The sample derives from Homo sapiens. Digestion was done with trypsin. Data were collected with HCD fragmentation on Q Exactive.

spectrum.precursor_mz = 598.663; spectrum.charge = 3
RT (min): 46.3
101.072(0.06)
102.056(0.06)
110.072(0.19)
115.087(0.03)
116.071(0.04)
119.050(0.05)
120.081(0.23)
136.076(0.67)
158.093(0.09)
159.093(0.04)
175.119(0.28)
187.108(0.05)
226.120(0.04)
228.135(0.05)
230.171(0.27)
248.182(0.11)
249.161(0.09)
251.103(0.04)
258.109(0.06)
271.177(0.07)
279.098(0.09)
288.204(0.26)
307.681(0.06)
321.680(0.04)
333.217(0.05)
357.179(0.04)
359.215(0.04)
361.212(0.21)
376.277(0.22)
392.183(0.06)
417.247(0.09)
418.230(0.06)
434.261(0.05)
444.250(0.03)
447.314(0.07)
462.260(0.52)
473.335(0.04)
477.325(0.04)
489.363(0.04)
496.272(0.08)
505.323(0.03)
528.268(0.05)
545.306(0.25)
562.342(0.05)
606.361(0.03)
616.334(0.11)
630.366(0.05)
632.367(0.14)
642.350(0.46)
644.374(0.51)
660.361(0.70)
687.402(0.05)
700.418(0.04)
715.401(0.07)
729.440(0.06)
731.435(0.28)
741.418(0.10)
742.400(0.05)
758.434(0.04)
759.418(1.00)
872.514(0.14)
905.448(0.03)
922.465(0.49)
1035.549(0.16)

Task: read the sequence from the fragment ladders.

The 3+ precursor ion, m/z 598.663, has neutral mass 1792.967 Da.

y-ion series, C-terminus onward, starting at 19.018 (water plus a proton):
y1 175.119: +156.101 = R
y2 288.204: +113.085 = L/I
y3 417.247: +129.043 = E
y4 545.306: +128.059 = Q
y5 644.374: +99.068 = V
y7 922.465: +278.091 = maybe D + Y, or F + M, or M + M(+15.99); order not shown
y8 1035.549: +113.084 = L/I
Mass difference, last y ion to MH+: 758.43 = residues not identified by this step

b series, read from the N-terminus, starting from a proton (1.007):
b1 361.212: +360.205 = M with the terminal +229.16
b2 462.260: +101.048 = T
b4 660.361: +198.101 = maybe P + T; order not shown
b6 872.514: +212.153 = maybe L/I + V; order not shown

Between the cleavages of b 660.361 and y 1035.549, by the precursor mass: 99.07 = V

These steps get as far as (tmt)-MT[198.101 Da]VL[278.091 Da]VQELR, leaving the gaps open. Mass does not tell L from I, so L stands for either.

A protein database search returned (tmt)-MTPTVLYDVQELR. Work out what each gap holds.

198.101 Da is PT, whose residues add up to 198.100.
278.091 Da is YD, whose residues add up to 278.090.
Whole peptide: calculated 1792.960 Da, measured 1792.967.

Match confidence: 99%
Assignments: y1 (175.119); y2 (288.204); y3 (417.247); y4 (545.306); y5 (644.374); y7 (922.465); y8 (1035.549); b1 (361.212); b2 (462.260); b4 (660.361); b6 (872.514); y1-NH3 (158.093); y2-NH3 (271.177); b2-H2O (444.250); b4-H2O (642.350); b5-H2O (741.418); a1 (333.217); a2 (434.261); a4 (632.367); int. VQ (228.135); int. YD-CO (251.103); int. QE (258.109); int. YD (279.098); int. VQE (357.179); int. LYD (392.183); immonium Q (101.072); immonium E (102.056); immonium Y (136.076); cleaved tag (230.171)